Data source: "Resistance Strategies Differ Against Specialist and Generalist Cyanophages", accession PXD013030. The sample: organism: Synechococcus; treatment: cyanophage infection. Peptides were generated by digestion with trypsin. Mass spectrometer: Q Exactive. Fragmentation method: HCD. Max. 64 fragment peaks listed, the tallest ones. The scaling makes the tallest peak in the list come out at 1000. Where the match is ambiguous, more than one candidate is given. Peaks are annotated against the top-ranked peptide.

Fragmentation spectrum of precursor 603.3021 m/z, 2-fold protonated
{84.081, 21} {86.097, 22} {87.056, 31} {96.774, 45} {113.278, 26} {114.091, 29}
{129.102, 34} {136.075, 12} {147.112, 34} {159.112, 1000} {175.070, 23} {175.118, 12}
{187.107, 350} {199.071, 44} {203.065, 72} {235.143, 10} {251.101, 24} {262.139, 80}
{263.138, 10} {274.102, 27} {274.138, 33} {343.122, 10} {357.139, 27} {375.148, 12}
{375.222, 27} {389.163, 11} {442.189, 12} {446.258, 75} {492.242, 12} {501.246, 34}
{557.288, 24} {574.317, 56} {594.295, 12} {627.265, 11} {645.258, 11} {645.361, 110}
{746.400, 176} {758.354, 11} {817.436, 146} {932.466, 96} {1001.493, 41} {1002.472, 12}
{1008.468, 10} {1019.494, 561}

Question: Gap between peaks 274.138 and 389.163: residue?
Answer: The gap amounts to 115.025; the matching residue is aspartate (D) at residue mass 115.027.

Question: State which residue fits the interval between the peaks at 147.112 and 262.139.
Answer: The separation is 115.027, consistent with aspartate (D) at residue mass 115.027.

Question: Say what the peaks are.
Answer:
147.112  y1
262.139  y2
375.222  y3
446.258  y4
574.317  y5
746.400  y7
817.436  y8
932.466  y9
1019.494  y10
187.107  b2
274.138  b3
389.163  b4
129.102  y1-18
557.288  y5-17
1001.493  y10-18
1002.472  y10-17
501.246  y10-18^2+
442.189  b5-18
159.112  a2
594.295  parent-18^2+
175.070  internal-SD-28
203.065  internal-SD
274.102  internal-SDA
375.148  internal-SDAT
84.081  imm. K-17
86.097  imm. L/I

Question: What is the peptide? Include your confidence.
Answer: SVSDATAQAIDK
Reliability: near certain

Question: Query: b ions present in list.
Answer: b2, b3 and b4.

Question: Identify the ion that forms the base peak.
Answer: The peak at m/z 159.112 belongs to a2, i.e. the first 2 residues (SV), charge 1+, minus CO.

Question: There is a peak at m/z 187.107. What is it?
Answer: Ion: b2. m/z: 187.107. Corresponds to the first 2 residues (SV), charge 1+.